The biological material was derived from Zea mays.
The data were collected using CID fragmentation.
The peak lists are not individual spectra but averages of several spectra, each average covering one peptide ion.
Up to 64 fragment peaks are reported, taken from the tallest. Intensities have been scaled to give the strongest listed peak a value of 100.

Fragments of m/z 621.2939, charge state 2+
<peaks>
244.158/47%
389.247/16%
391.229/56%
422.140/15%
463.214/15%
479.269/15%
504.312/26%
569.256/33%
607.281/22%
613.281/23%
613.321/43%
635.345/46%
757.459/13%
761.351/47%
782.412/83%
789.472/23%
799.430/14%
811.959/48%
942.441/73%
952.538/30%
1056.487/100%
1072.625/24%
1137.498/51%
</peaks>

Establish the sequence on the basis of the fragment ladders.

Neutral mass 1240.573 Da (precursor m/z 621.2939, 2+).

With water plus a proton (19.018) as the starting point, the y ladder from the C-terminus reads:
y2 244.158: +225.140 = possibly K + P (order not shown)
y3 391.229: +147.071 = F
y4 504.312: +113.083 = L/I
y5 635.345: +131.033 = M
y6 782.412: +147.067 = F
y? 942.441: +160.029 = possibly C + G (order not shown)
y? 1056.487: +114.046 = N
Taking the last y ion from MH+ leaves 185.09 = possibly A + N, or G + Q (order not shown)

Partial sequence: <185.09>N<160.029>FMLF<225.140>. Mass does not tell L from I, so L stands for either.

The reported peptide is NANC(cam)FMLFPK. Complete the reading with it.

185.09 = NA (calculated 185.080)
160.029 = C(cam) (calculated 160.031)
225.140 = PK (calculated 225.148)
Whole peptide: calculated 1240.573 Da, measured 1240.573.

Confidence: 0.99
What each peak is: [(244.158, "y2"), (391.229, "y3"), (422.140, "int. NC(cam)F"), (463.214, "y7-NH3++"), (504.312, "y4"), (635.345, "y5"), (782.412, "y6"), (942.441, "y7"), (1056.487, "y8")]